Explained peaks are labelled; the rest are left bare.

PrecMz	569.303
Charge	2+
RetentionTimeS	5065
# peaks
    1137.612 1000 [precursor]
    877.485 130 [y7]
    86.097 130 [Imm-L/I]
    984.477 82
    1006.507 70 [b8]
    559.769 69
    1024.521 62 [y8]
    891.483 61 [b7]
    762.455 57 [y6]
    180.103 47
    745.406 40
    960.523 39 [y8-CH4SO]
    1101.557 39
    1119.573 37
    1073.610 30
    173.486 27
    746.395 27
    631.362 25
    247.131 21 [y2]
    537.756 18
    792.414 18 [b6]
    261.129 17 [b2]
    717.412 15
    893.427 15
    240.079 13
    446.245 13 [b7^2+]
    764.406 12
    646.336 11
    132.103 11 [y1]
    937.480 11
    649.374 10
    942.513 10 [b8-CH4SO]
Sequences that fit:
1) IM[Oxidation]DFRLVDL | 98%
PTMs: oxidation on M2 | Theoretical neutral mass: 1136.5900 Da | Measured neutral mass: 1136.591 Da | Stretches of unproven order: F4-L6

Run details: The sample was taken from Homo sapiens. Recorded for this sample: run type: fraction series; strain: SK-N-MC expressing HLA-A*02:01; material: cells; health: Ewing sarcoma; treatment: untreated; extract: HLA class I peptides (bb7.2 immunoprecipitation); fraction: 1. Digestion enzyme: none used. Spectrometer: Orbitrap Fusion.